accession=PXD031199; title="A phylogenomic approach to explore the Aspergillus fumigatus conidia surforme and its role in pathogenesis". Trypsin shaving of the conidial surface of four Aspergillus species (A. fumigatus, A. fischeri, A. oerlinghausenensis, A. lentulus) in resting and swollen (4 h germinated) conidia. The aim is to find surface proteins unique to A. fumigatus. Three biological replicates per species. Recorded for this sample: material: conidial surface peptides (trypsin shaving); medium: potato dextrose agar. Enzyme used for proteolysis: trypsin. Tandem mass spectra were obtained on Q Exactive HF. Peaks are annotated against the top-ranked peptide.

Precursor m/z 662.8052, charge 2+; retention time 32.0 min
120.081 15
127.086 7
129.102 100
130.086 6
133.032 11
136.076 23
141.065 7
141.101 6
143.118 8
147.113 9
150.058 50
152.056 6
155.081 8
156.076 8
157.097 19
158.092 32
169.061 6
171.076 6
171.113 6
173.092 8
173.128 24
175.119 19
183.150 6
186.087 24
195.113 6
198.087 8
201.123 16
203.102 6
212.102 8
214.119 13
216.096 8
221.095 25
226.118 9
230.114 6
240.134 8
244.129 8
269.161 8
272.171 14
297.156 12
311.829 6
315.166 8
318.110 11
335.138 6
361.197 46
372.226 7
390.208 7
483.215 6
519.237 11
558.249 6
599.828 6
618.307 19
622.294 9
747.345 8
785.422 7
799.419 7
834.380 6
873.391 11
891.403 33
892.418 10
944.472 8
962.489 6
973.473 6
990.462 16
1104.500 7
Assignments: 150.058 -> y1, 891.403 -> b9, 221.095 -> y2, 618.307 -> b6, 990.462 -> b10, 873.391 -> b9-H2O, 519.237 -> b5, 318.110 -> y3-NH3, 226.118 -> int SGV-H2O, 747.345 -> b7, 244.129 -> int SGV, 1104.500 -> b11, 834.380 -> b8, 335.138 -> y3
First choice: KSDSTVESGVNAM
Probability correct: 99%
Modifications: none; Chemical formula: C52H89N15O23S; Theoretical neutral mass: 1323.5976 Da; Error: -1.4 ppm; Share of listed intensity explained: 26%; Backbone bonds with an ion: 8 of 12; Measured neutral mass: 1323.596 Da; Specificity: one end was not made by the enzyme; Order not fixed by the main ion series: K1-T5